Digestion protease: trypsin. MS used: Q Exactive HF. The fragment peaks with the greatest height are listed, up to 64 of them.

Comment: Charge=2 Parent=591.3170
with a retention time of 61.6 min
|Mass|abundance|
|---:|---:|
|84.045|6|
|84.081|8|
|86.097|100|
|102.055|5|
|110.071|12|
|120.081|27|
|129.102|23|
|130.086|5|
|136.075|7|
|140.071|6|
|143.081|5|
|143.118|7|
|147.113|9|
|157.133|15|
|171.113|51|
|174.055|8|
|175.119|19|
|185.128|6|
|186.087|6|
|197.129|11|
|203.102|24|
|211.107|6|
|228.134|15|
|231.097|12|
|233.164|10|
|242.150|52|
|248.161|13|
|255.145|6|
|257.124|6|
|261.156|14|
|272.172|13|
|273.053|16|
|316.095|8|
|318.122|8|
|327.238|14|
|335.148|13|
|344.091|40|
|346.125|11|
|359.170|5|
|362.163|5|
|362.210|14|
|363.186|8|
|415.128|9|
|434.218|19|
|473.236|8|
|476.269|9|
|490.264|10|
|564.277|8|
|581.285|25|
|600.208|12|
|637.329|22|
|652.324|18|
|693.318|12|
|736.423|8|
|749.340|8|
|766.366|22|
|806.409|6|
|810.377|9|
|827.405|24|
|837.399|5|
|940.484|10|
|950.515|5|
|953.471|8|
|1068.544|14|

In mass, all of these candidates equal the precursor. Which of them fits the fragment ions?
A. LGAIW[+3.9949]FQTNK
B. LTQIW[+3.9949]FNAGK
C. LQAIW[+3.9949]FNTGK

The peptide is LGAIW[+3.9949]FQTNK (A). Matching the b and y ions to the spectrum gives 9 for A, 2 for B and 4 for C.

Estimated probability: 0.90
Peak annotations:
| m/z | ion |
|---|---|
| 84.045 | imm(Q-NH3) |
| 84.081 | imm(K-NH3) |
| 86.097 | imm(L/I) |
| 120.081 | imm(F) |
| 129.102 | y1-H2O |
| 130.086 | y1-NH3 |
| 143.118 | a2 |
| 147.113 | y1 |
| 157.133 | int(AI-CO) |
| 171.113 | b2 |
| 185.128 | int(AI) |
| 242.150 | b3 |
| 261.156 | y2 |
| 473.236 | y4-NH3 |
| 490.264 | y4 |
| 637.329 | y5 |
| 810.377 | y6-NH3 |
| 827.405 | y6 |
| 940.484 | y7 |
| 1068.544 | y9 |